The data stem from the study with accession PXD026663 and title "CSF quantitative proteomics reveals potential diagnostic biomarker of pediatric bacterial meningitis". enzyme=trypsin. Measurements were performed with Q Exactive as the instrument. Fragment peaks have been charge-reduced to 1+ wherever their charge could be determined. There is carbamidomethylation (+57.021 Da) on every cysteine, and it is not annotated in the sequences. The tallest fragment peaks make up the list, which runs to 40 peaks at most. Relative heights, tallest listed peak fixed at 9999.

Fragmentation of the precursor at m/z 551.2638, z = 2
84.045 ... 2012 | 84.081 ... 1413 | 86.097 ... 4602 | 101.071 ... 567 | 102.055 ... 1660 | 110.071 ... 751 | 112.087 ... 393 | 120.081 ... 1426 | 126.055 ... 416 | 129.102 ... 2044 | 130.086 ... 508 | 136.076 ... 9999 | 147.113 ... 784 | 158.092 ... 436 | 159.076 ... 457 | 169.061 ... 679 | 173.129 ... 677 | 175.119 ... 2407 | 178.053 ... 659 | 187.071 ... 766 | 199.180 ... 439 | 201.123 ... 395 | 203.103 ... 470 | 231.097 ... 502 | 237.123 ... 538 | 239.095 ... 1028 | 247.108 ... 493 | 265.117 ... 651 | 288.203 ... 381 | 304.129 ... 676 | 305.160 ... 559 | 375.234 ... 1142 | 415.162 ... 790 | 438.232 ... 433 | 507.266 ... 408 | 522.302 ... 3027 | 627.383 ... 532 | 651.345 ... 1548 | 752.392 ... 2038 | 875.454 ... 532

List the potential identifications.
  EGYTEFSLR, 99%

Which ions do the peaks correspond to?
84.045 imm E-H2O; 86.097 imm L/I; 102.055 a1; 112.087 imm R-NH3; 120.081 imm F; 136.076 imm Y; 158.092 y1-NH3; 159.076 a2; 169.061 b2-H2O; 173.129 int. SL-CO; 175.119 y1; 187.071 b2; 201.123 int. SL; 203.103 int. TE-CO; 231.097 int. TE; 237.123 int. YT-CO; 247.108 int. YT-H2O; 265.117 int. YT; 288.203 y2; 375.234 y3; 522.302 y4; 651.345 y5; 752.392 y6

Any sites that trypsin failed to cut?
It has none.